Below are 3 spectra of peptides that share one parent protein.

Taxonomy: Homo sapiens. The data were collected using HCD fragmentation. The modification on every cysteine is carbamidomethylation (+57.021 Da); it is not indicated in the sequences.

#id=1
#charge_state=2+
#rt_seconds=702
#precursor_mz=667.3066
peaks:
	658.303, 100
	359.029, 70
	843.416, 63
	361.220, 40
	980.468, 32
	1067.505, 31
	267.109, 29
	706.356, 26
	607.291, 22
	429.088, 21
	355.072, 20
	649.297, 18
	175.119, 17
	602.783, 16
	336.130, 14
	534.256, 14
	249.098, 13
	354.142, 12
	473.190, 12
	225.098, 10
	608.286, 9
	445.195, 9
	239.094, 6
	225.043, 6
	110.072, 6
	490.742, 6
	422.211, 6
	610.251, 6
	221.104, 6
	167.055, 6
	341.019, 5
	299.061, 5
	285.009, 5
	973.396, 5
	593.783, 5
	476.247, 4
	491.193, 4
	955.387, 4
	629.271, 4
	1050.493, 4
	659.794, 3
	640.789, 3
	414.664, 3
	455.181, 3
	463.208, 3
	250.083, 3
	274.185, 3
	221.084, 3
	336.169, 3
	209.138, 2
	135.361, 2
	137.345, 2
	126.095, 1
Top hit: EHSHHVMDSVR (prob. 99%)
Fragment ions:
110.072  Imm-H
175.119  y1
225.098  HS internal
249.098  b2-H2O
267.109  b2
274.185  y2
336.130  b3-H2O
354.142  b3
361.220  y3
422.211  y7²⁺
473.190  b4-H2O
476.247  y4
490.742  y8²⁺
534.256  y9²⁺
593.783  y10-H2O²⁺
602.783  y10²⁺
607.291  y5
610.251  b5-H2O
658.303  prec-H2O²⁺
706.356  y6
843.416  y7
955.387  b8-H2O
973.396  b8
980.468  y8
1067.505  y9

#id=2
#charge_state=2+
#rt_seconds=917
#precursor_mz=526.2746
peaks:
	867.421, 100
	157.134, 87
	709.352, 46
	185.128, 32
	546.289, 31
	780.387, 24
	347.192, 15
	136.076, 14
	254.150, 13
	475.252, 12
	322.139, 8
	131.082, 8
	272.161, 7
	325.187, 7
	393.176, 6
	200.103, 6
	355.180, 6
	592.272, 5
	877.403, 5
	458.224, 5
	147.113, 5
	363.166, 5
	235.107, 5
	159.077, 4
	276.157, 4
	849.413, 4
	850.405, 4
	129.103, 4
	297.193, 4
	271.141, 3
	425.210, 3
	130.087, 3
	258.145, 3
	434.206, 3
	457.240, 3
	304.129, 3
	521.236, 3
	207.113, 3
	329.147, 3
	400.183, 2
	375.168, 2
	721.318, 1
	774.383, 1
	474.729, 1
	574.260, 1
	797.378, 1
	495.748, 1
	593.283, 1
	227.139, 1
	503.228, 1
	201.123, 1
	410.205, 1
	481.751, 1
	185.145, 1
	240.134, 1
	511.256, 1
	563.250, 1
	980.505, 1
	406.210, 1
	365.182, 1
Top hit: ALSAYAQAEK (prob. 99%)
Fragment ions:
129.103  y1-H2O
130.087  y1-NH3
131.082  SA-CO internal
136.076  Imm-Y
147.113  y1
157.134  a2
159.077  SA internal
185.128  b2
200.103  AQ internal
201.123  LS internal
207.113  AY-CO internal
235.107  AY internal
254.150  b3-H2O
258.145  y2-H2O
271.141  AQA internal
272.161  b3
276.157  y2
304.129  SAY-H2O internal
322.139  SAY internal
325.187  b4-H2O
329.147  QAE internal
347.192  y3
355.180  y6²⁺
363.166  YAQ internal
393.176  SAYA internal
400.183  AQAE internal
425.210  y8-H2O²⁺
434.206  AYAQ internal
457.240  y4-H2O
458.224  y4-NH3
475.252  y4
481.751  y9-H2O²⁺
546.289  y5
709.352  y6
780.387  y7
849.413  y8-H2O
867.421  y8
980.505  y9

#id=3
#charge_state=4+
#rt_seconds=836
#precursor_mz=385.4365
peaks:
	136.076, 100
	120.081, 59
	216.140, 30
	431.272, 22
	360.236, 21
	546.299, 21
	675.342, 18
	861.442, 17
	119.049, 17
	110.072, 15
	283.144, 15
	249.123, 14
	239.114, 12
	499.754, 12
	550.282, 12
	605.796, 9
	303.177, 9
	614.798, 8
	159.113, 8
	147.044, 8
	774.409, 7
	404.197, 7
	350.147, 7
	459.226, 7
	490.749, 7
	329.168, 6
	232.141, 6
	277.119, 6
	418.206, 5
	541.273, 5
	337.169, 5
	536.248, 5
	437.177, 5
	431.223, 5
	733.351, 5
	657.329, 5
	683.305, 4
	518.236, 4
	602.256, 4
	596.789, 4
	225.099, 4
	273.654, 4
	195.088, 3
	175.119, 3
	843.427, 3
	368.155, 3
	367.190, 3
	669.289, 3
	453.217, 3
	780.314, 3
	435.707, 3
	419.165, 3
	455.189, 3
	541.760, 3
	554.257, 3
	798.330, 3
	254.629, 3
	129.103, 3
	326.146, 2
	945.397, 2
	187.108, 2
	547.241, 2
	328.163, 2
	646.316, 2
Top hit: YFETHSVEDAGRK (prob. 99%)
Fragment ions:
110.072  Imm-H
120.081  Imm-F
129.103  y1-H2O
136.076  Imm-Y
159.113  SV-CO internal
187.108  SV internal
216.140  y4²⁺
225.099  HS internal
239.114  TH internal
249.123  FE-CO internal
273.654  y5²⁺
277.119  FE internal
283.144  a2
326.146  THS internal
329.168  y6-H2O²⁺
350.147  ETH-H2O internal
360.236  y3
367.190  y10³⁺
368.155  ETH internal
431.223  y8²⁺
431.272  y4
455.189  ETHS internal
459.226  y12³⁺
490.749  y9-H2O²⁺
499.754  y9²⁺
541.273  y10-H2O²⁺
541.760  y10-NH3²⁺
546.299  y5
550.282  y10²⁺
605.796  y11-H2O²⁺
614.798  y11²⁺
657.329  y6-H2O
675.342  y6
774.409  y7
843.427  y8-H2O
861.442  y8

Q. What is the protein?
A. Tetratricopeptide repeat protein 5 (TTC5, Q8N0Z6).

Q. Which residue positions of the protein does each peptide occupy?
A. YFETHSVEDAGRK (30-42), EHSHHVMDSVR (156-166), ALSAYAQAEK (206-215).

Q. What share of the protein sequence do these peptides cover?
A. They cover 34 of 440 residues (8%).